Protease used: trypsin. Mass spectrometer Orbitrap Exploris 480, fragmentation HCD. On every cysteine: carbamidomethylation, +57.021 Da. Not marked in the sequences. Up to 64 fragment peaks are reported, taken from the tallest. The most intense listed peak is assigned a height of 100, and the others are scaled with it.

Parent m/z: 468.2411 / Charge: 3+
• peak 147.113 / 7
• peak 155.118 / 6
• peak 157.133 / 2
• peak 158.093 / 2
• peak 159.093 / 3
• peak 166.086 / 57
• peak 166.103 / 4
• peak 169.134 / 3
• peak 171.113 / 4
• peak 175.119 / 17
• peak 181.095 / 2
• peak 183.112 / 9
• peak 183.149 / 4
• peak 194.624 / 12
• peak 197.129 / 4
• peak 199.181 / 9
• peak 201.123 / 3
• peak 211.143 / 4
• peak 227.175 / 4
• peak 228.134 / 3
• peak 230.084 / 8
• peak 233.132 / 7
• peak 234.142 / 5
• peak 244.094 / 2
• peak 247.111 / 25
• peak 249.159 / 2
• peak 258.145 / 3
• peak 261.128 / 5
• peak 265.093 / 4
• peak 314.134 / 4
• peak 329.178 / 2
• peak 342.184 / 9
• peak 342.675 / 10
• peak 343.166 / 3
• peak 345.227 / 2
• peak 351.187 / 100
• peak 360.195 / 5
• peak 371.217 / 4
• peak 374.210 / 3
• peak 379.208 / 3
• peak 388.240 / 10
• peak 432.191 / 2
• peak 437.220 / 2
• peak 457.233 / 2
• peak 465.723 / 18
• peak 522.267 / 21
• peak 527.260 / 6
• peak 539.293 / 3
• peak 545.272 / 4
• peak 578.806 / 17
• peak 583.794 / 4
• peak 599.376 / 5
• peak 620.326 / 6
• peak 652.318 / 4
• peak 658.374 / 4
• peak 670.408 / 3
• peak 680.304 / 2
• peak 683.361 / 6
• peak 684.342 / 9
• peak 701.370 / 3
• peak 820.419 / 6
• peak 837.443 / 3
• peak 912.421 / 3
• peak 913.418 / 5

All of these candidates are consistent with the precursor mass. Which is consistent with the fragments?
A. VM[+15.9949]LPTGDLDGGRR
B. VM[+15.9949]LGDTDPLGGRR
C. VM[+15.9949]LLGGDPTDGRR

Answer: C
Matched b and y ion counts: 8 for A, 8 for B and 11 for C.

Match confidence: very strong
Peak identities: 158.093 (y1-NH3); 171.113 (internal LG); 175.119 (y1); 183.112 (b2-CH4SO); 194.624 (y3 2+); 199.181 (internal LL-CO); 227.175 (internal LL); 228.134 (internal LGG); 233.132 (internal M[+15.9949]L-CO); 247.111 (b2); 261.128 (internal M[+15.9949]L); 314.134 (internal DPT); 342.184 (b3-H2O); 342.675 (y6-NH3 2+); 351.187 (y6 2+); 360.195 (b3); 371.217 (y3-NH3); 374.210 (internal M[+15.9949]LL); 388.240 (y3); 465.723 (y9 2+); 522.267 (y10 2+); 527.260 (internal PTDGR); 578.806 (y11 2+); 620.326 (y12-CH4SO 2+); 652.318 (y12 2+); 683.361 (y6-H2O); 684.342 (b7-H2O); 701.370 (y6); 912.421 (y9-H2O); 913.418 (y9-NH3)